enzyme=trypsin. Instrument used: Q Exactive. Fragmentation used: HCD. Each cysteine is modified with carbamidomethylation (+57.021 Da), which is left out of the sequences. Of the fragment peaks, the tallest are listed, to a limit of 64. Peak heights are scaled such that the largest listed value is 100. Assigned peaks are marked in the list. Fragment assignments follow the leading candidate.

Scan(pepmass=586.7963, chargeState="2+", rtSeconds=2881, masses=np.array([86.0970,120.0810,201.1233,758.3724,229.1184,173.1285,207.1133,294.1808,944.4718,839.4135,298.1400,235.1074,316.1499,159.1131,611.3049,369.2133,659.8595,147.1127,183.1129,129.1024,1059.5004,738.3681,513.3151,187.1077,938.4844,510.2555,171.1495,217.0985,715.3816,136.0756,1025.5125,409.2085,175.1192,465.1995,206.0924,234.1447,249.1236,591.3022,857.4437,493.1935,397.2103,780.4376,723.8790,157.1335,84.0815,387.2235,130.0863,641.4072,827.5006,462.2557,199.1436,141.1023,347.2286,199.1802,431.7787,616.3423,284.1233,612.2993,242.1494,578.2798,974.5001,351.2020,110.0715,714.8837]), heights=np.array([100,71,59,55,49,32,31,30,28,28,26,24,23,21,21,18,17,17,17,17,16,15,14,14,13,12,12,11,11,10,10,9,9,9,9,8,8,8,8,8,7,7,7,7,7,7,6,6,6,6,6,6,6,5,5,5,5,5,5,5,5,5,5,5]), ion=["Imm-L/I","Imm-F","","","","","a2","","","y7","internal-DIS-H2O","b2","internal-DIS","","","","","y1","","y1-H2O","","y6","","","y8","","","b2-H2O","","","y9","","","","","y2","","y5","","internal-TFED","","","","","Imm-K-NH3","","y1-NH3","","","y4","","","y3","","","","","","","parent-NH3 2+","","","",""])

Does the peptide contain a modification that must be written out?
None.

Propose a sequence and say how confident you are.
FSVTFEDISK
Match probability: 99%